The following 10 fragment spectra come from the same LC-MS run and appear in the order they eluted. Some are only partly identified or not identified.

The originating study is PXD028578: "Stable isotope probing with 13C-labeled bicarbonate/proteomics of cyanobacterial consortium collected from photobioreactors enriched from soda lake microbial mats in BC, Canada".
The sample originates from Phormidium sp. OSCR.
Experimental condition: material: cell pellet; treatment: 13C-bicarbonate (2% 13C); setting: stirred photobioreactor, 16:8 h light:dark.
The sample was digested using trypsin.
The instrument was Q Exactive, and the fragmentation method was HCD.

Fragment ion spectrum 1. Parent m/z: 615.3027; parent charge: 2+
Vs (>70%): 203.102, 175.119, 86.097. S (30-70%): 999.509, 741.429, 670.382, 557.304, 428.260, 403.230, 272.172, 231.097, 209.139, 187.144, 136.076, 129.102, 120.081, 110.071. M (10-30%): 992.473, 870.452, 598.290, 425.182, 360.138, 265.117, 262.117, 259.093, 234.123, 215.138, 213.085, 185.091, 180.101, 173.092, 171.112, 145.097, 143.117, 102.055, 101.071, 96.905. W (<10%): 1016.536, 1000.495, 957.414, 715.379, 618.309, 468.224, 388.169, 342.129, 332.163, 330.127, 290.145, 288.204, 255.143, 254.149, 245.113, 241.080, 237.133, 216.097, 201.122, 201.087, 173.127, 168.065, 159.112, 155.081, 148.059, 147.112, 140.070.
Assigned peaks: y1 175.119, y2 272.172, y4 428.260, y5 557.304, y6 670.382, y7 741.429, y8 870.452, y9 999.509, b2 231.097, b3 360.138, y2-NH3 255.143, b2-H2O 213.085, b3-H2O 342.129, a2 203.102, internal EA-CO 173.092, internal EA 201.087, internal EE-H2O 241.080, internal GVP 254.149, internal EE 259.093, internal EEA 330.127, immonium L/I 86.097, immonium E 102.055
Putative peptide: TEEEALEGVPR (prob. 99%)

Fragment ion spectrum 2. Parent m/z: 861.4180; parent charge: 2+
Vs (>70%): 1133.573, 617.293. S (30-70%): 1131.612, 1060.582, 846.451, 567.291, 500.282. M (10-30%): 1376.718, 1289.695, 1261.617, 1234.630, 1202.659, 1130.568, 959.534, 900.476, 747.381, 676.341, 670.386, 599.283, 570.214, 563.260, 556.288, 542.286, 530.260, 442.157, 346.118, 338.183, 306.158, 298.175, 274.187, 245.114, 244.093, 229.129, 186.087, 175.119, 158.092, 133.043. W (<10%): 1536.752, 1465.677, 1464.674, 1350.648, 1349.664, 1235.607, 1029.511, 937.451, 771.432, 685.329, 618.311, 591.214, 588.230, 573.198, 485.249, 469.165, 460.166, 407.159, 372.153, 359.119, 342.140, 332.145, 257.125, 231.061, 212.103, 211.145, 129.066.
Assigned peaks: y1 175.119, y2 306.158, y4 563.260, y5 676.341, y6 747.381, y7 846.451, y8 959.534, y9 1060.582, y10 1131.612, y11 1202.659, y12 1289.695, y13 1376.718, y14 1536.752, b2 186.087, b3 346.118, b6 591.214, a2 158.092, immonium C(cam) 133.043
Putative peptide: NAC(cam)SSAATIVAIQEMR (prob. 99%)

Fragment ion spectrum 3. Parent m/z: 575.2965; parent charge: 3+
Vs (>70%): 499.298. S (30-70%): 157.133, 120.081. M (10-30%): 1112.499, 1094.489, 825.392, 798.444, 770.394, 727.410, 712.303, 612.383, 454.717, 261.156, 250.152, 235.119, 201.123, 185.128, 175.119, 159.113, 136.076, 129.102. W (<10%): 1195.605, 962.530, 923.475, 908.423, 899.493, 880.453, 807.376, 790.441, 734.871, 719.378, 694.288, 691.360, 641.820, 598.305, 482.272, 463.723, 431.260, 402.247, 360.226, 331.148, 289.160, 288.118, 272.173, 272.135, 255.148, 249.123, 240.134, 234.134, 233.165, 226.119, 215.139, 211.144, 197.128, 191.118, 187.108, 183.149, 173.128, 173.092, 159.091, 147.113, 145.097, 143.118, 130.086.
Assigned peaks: none made
Putative peptide: unassigned

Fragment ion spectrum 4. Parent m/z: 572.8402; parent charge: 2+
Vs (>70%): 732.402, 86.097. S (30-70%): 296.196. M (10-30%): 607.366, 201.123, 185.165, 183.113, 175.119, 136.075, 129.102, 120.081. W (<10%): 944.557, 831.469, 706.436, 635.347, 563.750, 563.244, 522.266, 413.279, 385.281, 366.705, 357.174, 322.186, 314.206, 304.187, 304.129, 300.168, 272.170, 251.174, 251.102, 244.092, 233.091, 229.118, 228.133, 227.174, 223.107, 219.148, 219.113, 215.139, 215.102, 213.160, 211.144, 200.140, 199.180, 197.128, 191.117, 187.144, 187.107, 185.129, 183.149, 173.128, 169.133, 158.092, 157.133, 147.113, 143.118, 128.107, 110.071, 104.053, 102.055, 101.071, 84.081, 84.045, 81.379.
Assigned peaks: y1 175.119, y2 322.186, y5 635.347, y6 732.402, y6²⁺ 366.705, y7 831.469, y8 944.557, b2 201.123, b3 314.206, b4 413.279, y1-NH3 158.092, b2-H2O 183.113, b3-H2O 296.196, a2 173.128, a4 385.281, internal VP-CO 169.133, internal LV-CO 185.165, internal AE(me)-CO 187.107, internal TL-CO 187.144, internal VP 197.128, internal LV 213.160, internal AE(me) 215.102, internal TL 215.139, immonium L/I 86.097, immonium F 120.081
Putative peptide: VTLVPVAE(me)FR (prob. 45%)

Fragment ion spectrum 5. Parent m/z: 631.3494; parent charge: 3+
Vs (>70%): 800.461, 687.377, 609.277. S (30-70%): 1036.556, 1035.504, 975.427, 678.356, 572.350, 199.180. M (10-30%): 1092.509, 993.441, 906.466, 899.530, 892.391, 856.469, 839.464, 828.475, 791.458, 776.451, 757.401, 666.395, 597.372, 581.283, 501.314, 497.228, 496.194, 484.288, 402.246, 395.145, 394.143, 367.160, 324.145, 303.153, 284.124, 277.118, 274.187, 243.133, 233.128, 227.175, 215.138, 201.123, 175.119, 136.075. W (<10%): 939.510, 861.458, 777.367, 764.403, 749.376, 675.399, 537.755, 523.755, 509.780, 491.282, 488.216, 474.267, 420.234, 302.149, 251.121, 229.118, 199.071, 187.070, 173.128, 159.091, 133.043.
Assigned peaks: y5 491.282, y7 675.399, y8 776.451, y9 939.510, y10 1036.556, b4 484.288, b5 597.372, b6 757.401, b7 856.469, y10-H2O²⁺ 509.780, b7-NH3²⁺ 420.234, b14-H2O²⁺ 764.403, a7 828.475, immonium C(cam) 133.043, immonium Y 136.075
Putative peptide: RDVILC(cam)VPYTALGSLSK (prob. 90%)

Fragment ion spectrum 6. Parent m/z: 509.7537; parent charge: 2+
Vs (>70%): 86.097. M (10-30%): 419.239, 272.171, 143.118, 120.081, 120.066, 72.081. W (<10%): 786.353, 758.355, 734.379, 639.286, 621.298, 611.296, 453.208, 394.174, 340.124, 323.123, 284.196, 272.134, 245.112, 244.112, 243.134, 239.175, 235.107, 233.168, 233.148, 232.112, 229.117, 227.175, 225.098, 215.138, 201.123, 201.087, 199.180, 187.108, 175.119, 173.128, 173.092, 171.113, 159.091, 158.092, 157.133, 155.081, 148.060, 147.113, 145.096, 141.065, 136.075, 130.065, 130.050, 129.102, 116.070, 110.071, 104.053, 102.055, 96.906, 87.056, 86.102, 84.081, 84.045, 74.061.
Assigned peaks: y1 120.066, y2 233.148, b2 225.098, b3 340.124, b4 453.208, b5 639.286, b6 786.353, y1-H2O 102.055, y2-H2O 215.138, a5 611.296, a6 758.355, internal DL-CO 201.123, internal DL 229.117, immonium T 74.061, immonium L/I 86.097, immonium H 110.071, immonium F 120.081, immonium W 159.091
Putative peptide: SHDLWFLT (prob. 95%)

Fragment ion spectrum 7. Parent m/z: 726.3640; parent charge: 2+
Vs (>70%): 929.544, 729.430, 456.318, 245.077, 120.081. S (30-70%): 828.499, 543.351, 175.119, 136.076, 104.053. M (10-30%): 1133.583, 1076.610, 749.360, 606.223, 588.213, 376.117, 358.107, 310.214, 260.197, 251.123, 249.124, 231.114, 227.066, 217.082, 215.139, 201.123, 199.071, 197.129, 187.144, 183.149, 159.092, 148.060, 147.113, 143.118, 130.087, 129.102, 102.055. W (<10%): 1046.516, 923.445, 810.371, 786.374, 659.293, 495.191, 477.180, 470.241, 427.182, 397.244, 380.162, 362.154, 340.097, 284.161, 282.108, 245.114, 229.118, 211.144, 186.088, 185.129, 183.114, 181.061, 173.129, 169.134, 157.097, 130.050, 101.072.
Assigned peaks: y1 147.113, y2 260.197, y4 456.318, y5 543.351, y6 729.430, y7 828.499, y8 929.544, y9 1076.610, b2 245.077, b3 376.117, y1-H2O 129.102, y1-NH3 130.087, b2-H2O 227.066, b3-H2O 358.107, b5-H2O 606.223, a1 102.055, a2 217.082, internal PV-CO 169.134, internal TV-CO 173.129, internal TV-H2O 183.114, internal PV 197.129, internal TV 201.123, internal FT-H2O 231.114, internal FT 249.124, internal SPV 284.161, internal PVL 310.214, internal MFT-H2O 362.154, internal MFT 380.162, internal SPVL 397.244, internal VWSP 470.241, internal DMFT 495.191, immonium M 104.053, immonium F 120.081, immonium W 159.092
Putative peptide: EDMFTVWSPVLK (prob. 99%)

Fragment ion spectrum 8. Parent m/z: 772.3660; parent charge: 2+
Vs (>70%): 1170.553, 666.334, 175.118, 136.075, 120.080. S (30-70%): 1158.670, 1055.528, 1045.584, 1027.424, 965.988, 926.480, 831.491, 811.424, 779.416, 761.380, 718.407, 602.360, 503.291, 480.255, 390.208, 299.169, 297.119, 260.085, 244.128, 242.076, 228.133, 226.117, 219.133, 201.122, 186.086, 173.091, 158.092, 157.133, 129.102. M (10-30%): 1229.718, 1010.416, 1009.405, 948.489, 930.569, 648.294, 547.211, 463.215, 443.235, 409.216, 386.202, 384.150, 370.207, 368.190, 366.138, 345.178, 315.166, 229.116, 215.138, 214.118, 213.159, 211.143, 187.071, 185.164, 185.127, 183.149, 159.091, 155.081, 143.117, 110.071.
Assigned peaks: y2 219.133, b9 1027.424, y2-H2O 201.122, y4-H2O 386.202, b3-H2O 297.119, b4-H2O 384.150, b5-H2O 547.211, b9-NH3 1010.416, a2 173.091, immonium Y 136.075
Putative peptide: EANSYIDYAINALS (prob. 30%) / EANSYLDYAINALS (prob. 30%)
The sequence fits with Ile and with Leu.

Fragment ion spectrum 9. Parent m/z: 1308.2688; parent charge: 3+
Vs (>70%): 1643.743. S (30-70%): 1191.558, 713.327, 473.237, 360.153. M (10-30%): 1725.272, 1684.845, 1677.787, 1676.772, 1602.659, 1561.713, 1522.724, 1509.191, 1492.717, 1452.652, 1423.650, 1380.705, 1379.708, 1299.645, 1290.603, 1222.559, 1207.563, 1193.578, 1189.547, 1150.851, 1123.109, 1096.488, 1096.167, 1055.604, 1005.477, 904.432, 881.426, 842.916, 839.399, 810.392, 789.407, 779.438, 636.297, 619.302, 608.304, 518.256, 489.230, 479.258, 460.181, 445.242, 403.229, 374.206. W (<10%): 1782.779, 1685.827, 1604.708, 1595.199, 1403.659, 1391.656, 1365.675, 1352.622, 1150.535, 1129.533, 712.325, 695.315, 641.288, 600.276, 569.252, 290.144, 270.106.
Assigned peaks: y6 779.438, y12 1365.675, y14 1684.845, y14²⁺ 842.916, y19²⁺ 1129.533, y20²⁺ 1222.559, y24²⁺ 1452.652, y25²⁺ 1509.191, y27²⁺ 1595.199, y28²⁺ 1643.743, y29²⁺ 1725.272, b3 360.153, b4 473.237, b5 636.297, y10-H2O 1193.578, a4 445.242, a5 608.304, internal PGD 270.106, internal PIY 374.206
Putative peptide: DFPIYPGDISMQNWTWGNDYRPGTSEDNLIYTR isolated at M+1 (prob. 90%)

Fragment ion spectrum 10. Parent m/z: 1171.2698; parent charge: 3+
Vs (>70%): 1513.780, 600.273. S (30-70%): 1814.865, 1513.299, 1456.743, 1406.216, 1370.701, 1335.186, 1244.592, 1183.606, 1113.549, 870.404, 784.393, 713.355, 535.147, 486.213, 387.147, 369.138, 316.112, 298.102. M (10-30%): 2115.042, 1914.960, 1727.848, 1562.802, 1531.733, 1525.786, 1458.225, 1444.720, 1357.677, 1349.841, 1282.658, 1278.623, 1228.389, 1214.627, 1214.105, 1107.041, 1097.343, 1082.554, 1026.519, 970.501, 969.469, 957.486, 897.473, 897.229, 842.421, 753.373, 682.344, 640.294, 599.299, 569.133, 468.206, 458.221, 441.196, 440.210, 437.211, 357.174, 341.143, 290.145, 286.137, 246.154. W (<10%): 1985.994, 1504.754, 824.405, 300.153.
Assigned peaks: y2 246.154, y8 870.404, y9 969.469, y10 1082.554, y11 1183.606, y12 1282.658, y14 1525.786, y16 1727.848, y17 1814.865, y18²⁺ 957.486, y21²⁺ 1107.041, y23²⁺ 1214.105, y24²⁺ 1278.623, y25²⁺ 1335.186, y26²⁺ 1370.701, y27²⁺ 1406.216, y28²⁺ 1456.743, y29²⁺ 1513.299, y30²⁺ 1562.802, b3 316.112, b4 387.147, b5 486.213, b6 599.299, b9 842.421, b20 1985.994, y29-NH3²⁺ 1504.754, b3-H2O 298.102, b4-H2O 369.138, b5-H2O 468.206, b7-H2O 682.344, b8-H2O 753.373, b9-H2O 824.405, a5 458.221, internal DAV 286.137, internal VEA 300.153, internal ADAV 357.174
Putative peptide: EADAVLTAALETIVEAVSSDDKVTLVGFGSFEAR isolated at M+1 (prob. 99%)